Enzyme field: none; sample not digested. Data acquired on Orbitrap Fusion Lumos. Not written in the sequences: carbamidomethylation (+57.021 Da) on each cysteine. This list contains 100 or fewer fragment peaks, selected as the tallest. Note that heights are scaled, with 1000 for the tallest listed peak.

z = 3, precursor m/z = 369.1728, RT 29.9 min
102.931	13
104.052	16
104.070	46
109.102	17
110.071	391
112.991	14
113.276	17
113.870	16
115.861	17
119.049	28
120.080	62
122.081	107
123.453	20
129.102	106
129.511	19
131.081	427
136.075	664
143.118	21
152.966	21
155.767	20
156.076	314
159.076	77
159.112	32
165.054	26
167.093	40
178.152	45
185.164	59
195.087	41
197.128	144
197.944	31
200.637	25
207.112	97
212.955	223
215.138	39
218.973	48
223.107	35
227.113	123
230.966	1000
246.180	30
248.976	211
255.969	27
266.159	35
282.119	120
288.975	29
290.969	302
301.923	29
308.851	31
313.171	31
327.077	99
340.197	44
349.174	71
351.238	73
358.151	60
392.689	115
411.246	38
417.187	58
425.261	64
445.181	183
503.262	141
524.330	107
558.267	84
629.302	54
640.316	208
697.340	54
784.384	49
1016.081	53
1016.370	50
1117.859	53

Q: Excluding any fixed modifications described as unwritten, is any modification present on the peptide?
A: Negative.

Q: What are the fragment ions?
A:
- y1 +H, 156.076
- y2 +A, 227.113
- y3 +I, 340.197
- y4 +Y, 503.262
- y5 +H, 640.316
- y6 +G, 697.340
- y6²⁺, 349.174
- y7²⁺ +S, 392.689
- b2 +SA, 159.076
- a2, 131.081
- internal-SGH, 282.119
- internal-GHY, 358.151
- internal-YSGH, 445.181
- imm(H), 110.071
- imm(Y), 136.075

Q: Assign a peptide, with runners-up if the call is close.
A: {"SAYSGHYIAH": 0.99}

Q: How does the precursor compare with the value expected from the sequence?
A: Computed m/z 369.1736, giving -2.1 ppm error.

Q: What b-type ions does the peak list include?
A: b2.

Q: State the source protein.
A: Ubiquitin carboxyl-terminal hydrolase 48 (USP48, Q86UV5, Homo sapiens), residues 348 to 357.